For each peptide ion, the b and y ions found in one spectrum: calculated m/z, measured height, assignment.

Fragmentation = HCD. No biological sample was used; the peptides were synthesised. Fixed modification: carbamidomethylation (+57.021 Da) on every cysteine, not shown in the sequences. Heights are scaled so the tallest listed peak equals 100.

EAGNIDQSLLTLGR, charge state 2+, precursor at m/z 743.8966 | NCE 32
-----
175.119 8.2 [y(1)]
201.087 4.6 [b(2)]
232.140 20.9 [y(2)]
258.108 2.6 [b(3)]
345.224 14.0 [y(3)]
372.151 12.1 [b(4)]
446.272 34.6 [y(4)]
485.235 4.4 [b(5)]
559.356 25.1 [y(5)]
600.262 1.8 [b(6)]
672.440 15.2 [y(6)]
759.472 38.5 [y(7)]
887.531 40.9 [y(8)]
1002.558 100.0 [y(9)]
1115.642 23.9 [y(10)]
1229.685 3.4 [y(11)]
1286.706 9.7 [y(12)]
-----

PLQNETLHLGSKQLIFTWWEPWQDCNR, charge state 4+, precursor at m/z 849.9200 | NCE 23
-----
175.119 1.7 [y(1)]
211.144 3.9 [b(2)]
289.162 1.1 [y(2)]
339.203 3.9 [b(3)]
439.682 3.5 [y(6)^2]
449.193 6.0 [y(3)]
453.246 1.0 [b(4)]
467.243 3.0 [b(8)^2]
488.209 80.1 [y(7)^2]
523.785 2.1 [b(9)^2]
552.296 0.6 [b(10)^2]
552.730 4.7 [y(8)^2]
558.318 0.8 [b(15)^3]
564.219 11.5 [y(4)]
582.288 1.9 [b(5)]
595.812 0.9 [b(11)^2]
607.340 1.2 [b(16)^3]
641.023 3.7 [b(17)^3]
645.770 3.5 [y(9)^2]
659.859 1.1 [b(12)^2]
683.336 1.1 [b(6)]
692.278 13.7 [y(5)]
703.049 7.3 [b(18)^3]
723.889 2.0 [b(13)^2]
738.809 0.6 [y(10)^2]
765.076 8.3 [b(19)^3]
780.431 3.8 [b(14)^2]
789.333 1.0 [y(11)^2]
796.420 2.0 [b(7)]
808.090 11.1 [b(20)^3]
836.973 9.3 [b(15)^2]
840.441 2.4 [b(21)^3]
878.357 9.1 [y(6)]
910.507 6.6 [b(16)^2]
933.479 3.2 [b(8)]
961.031 14.6 [b(17)^2]
975.410 100.0 [y(7)]
1046.563 5.6 [b(9)]
1054.070 21.5 [b(18)^2]
1062.845 0.8 [y(25)^3]
1103.584 1.9 [b(10)]
1104.453 18.1 [y(8)]
1147.110 12.9 [b(19)^2]
1190.616 1.8 [b(11)]
1211.631 20.9 [b(20)^2]
1290.532 8.8 [y(9)]
1476.611 1.3 [y(10)]
1672.938 1.1 [b(15)]
-----

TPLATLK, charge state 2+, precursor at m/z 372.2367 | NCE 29
-----
147.113 14.3 [y(1)]
199.108 9.2 [b(2)]
260.197 5.8 [y(2)]
312.192 1.5 [b(3)]
321.713 100.0 [y(6)^2]
361.245 6.4 [y(3)]
383.229 4.9 [b(4)]
432.282 21.3 [y(4)]
484.277 2.2 [b(5)]
545.366 37.2 [y(5)]
642.419 20.5 [y(6)]
-----

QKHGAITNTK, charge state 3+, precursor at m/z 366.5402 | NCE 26
-----
147.113 30.7 [y(1)]
318.185 4.4 [b(6)^2]
324.190 100.0 [y(6)^2]
368.709 16.0 [b(7)^2]
421.230 17.3 [y(8)^2]
463.251 10.1 [y(4)]
485.277 85.7 [y(9)^2]
736.410 12.7 [b(7)]
-----

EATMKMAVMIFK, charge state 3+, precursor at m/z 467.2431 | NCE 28
-----
147.113 19.2 [y(1)]
201.087 4.2 [b(2)]
204.136 1.4 [y(3)^2]
269.657 10.3 [y(4)^2]
294.181 62.0 [y(2)]
319.191 5.4 [y(5)^2]
354.709 0.5 [y(6)^2]
407.265 44.4 [y(3)]
484.277 18.1 [y(8)^2]
538.306 100.0 [y(4)]
549.797 9.5 [y(9)^2]
600.321 22.2 [y(10)^2]
635.840 6.5 [y(11)^2]
637.374 35.6 [y(5)]
692.311 0.9 [b(6)]
708.411 27.4 [y(6)]
763.348 3.9 [b(7)]
839.452 14.7 [y(7)]
862.416 1.1 [b(8)]
967.547 4.1 [y(8)]
-----

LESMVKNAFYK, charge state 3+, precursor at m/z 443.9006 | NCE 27
-----
147.113 19.2 [y(1)]
243.134 19.1 [b(2)]
310.176 13.6 [y(2)]
330.166 3.4 [b(3)]
385.713 5.7 [y(6)^2]
435.248 14.3 [y(7)^2]
457.245 6.7 [y(3)]
500.768 12.8 [y(8)^2]
528.282 5.9 [y(4)]
544.284 100.0 [y(9)^2]
608.805 60.6 [y(10)^2]
642.325 20.2 [y(5)]
770.420 22.9 [y(6)]
869.488 17.1 [y(7)]
1000.528 3.5 [y(8)]
-----

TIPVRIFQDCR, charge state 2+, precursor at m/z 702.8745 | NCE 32
-----
175.119 13.5 [y(1)]
215.139 6.7 [b(2)]
335.150 100.0 [y(2)]
450.177 3.9 [y(3)]
497.748 1.4 [y(7)^2]
567.361 3.3 [b(5)]
578.235 1.1 [y(4)]
595.809 18.4 [y(9)^2]
652.351 1.3 [y(10)^2]
725.304 4.8 [y(5)]
838.388 6.3 [y(6)]
955.572 2.9 [b(8)]
1070.599 61.5 [b(9)]
1190.610 1.1 [y(9)]
1230.630 2.0 [b(10)]
-----

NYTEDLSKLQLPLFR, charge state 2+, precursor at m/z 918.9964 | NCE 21
-----
175.119 9.3 [y(1)]
532.324 100.0 [y(4)]
623.231 33.9 [b(5)]
645.408 36.1 [y(5)]
736.315 13.1 [b(6)]
773.467 44.5 [y(6)]
780.443 36.2 [y(13)^2]
823.347 14.2 [b(7)]
886.551 75.4 [y(7)]
951.442 14.1 [b(8)]
1014.646 11.7 [y(8)]
1064.526 18.3 [b(9)]
1101.678 17.9 [y(9)]
1192.584 14.0 [b(10)]
1214.762 13.8 [y(10)]
1305.668 52.4 [b(11)]
-----

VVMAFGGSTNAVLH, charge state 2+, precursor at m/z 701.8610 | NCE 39
-----
156.077 96.1 [y(1)]
199.144 100.0 [b(2)]
269.161 41.2 [y(2)]
330.185 26.3 [b(3)]
368.229 13.1 [y(3)]
401.222 8.4 [b(4)]
439.266 6.9 [y(4)]
553.309 5.6 [y(5)]
654.357 4.2 [y(6)]
741.389 3.1 [y(7)]
798.410 5.3 [y(8)]
855.432 13.5 [y(9)]
1002.500 5.9 [y(10)]
1073.537 3.3 [y(11)]
-----

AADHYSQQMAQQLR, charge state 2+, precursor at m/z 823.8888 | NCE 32
-----
143.081 1.9 [b(2)]
175.119 15.1 [y(1)]
258.108 1.6 [b(3)]
288.203 6.0 [y(2)]
395.167 52.1 [b(4)]
416.262 10.8 [y(3)]
544.320 10.8 [y(4)]
558.231 32.7 [b(5)]
615.357 20.3 [y(5)]
616.262 1.0 [b(11)^2]
645.263 11.2 [b(6)]
695.338 32.4 [y(11)^2]
746.398 22.7 [y(6)]
752.852 10.5 [y(12)^2]
773.321 8.6 [b(7)]
788.370 6.1 [y(13)^2]
874.456 23.9 [y(7)]
901.380 10.1 [b(8)]
1002.515 24.6 [y(8)]
1032.420 5.3 [b(9)]
1089.547 100.0 [y(9)]
1103.458 5.4 [b(10)]
1231.516 3.0 [b(11)]
1252.610 61.3 [y(10)]
1359.575 2.4 [b(12)]
1389.669 3.5 [y(11)]
1504.696 1.2 [y(12)]
-----

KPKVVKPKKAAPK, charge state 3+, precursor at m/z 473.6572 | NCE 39
-----
147.113 20.4 [y(1)]
226.155 100.0 [b(2)]
244.166 47.6 [y(2)]
354.250 20.8 [b(3)]
386.240 5.4 [y(4)]
514.335 8.1 [y(5)]
552.387 10.0 [b(5)]
645.935 10.7 [y(12)^2]
739.482 15.0 [y(7)]
-----